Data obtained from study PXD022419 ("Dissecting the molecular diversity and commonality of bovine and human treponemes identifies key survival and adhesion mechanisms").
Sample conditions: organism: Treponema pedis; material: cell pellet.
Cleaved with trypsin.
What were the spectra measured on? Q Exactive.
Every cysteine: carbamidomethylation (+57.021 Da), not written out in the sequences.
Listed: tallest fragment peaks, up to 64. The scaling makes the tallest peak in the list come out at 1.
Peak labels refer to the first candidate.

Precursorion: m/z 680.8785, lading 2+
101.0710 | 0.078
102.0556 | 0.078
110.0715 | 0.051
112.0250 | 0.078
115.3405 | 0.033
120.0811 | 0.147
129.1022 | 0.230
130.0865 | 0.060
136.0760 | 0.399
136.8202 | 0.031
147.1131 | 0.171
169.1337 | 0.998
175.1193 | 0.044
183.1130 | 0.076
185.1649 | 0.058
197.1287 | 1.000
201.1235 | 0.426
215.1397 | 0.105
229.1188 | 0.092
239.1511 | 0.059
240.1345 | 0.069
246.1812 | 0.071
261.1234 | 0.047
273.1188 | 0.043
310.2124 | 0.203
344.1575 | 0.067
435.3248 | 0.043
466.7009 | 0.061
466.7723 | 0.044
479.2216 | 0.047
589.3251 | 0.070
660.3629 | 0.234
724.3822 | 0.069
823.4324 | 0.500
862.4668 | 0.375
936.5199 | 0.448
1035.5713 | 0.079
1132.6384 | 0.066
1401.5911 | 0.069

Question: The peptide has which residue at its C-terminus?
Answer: Residue: lysine (K).

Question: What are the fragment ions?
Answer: y1 at 147.1131 | y2 at 246.1812 | y6 at 589.3251 | y7 at 660.3629 | y8 at 823.4324 | y9 at 936.5199 | y10 at 1035.5713 | y11 at 1132.6384 | b2 at 229.1188 | y1-H2O at 129.1022 | y1-NH3 at 130.0865 | a1 at 102.0556 | a2 at 201.1235 | ASN internal at 273.1188 | PVI internal at 310.2124 | ASNA internal at 344.1575 | imm. Y at 136.0760

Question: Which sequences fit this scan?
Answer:
- EVPVIYASNAAVK - firm, 99%